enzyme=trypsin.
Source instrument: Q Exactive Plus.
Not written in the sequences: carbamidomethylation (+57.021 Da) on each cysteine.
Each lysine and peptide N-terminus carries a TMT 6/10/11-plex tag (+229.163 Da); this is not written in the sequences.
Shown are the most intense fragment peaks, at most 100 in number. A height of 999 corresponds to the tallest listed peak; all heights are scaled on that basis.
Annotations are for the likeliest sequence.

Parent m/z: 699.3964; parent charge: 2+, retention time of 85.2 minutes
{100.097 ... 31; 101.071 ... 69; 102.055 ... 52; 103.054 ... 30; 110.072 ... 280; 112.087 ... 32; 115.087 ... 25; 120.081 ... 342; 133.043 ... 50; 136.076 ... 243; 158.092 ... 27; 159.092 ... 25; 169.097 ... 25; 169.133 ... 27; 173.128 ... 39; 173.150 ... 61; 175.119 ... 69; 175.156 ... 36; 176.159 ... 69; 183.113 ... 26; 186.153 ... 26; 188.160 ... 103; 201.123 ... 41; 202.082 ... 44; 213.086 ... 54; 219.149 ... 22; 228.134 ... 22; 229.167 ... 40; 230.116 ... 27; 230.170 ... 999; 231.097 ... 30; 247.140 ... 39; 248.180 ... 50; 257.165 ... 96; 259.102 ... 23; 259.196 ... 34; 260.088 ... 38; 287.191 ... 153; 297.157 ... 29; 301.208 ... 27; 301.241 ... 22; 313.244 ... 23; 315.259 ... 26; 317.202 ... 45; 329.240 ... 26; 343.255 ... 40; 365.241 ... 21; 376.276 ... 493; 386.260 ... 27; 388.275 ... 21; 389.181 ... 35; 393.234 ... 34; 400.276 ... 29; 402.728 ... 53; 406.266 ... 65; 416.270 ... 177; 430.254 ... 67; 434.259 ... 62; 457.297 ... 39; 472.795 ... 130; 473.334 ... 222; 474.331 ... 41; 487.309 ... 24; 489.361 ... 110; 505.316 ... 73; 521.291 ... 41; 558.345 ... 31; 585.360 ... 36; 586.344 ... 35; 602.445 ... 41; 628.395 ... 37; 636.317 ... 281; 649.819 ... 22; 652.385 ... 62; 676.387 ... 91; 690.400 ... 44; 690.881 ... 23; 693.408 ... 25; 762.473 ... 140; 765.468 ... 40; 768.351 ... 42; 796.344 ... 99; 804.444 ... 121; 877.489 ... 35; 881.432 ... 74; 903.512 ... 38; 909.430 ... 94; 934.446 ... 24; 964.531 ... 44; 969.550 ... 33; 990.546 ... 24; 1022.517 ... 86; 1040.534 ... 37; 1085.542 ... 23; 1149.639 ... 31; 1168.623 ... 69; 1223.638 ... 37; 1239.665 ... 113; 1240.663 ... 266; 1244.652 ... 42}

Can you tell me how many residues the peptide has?
It contains 8 residues.

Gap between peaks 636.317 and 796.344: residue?
The interval measures 160.027 and matches cysteine (C) with carbamidomethylation, residue mass 160.031.

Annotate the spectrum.
imm(F) at 120.081; imm(C(cam)) at 133.043; whole tag at 230.170; a1 at 259.196; b1 at 287.191; y1 at 376.276; a2 at 406.266; b2 at 434.259; y2 at 489.361; b3 at 521.291; y3 at 602.445; b4 at 636.317; prec-NH3^2 at 690.881; y4 at 762.473; a5 at 768.351; b5 at 796.344; a6 at 881.432; b6 at 909.430; y6 at 964.531; b7 at 1022.517

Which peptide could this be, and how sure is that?
GFSDCLLK
Confidence: high

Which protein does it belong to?
Neuritin 1 (NRN1, A0A8C0N1K4), residues 53 to 60.

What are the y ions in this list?
y1, y2, y3, y4 and y6.

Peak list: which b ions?
b1, b2, b3, b4, b5, b6 and b7.

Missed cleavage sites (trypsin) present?
None present.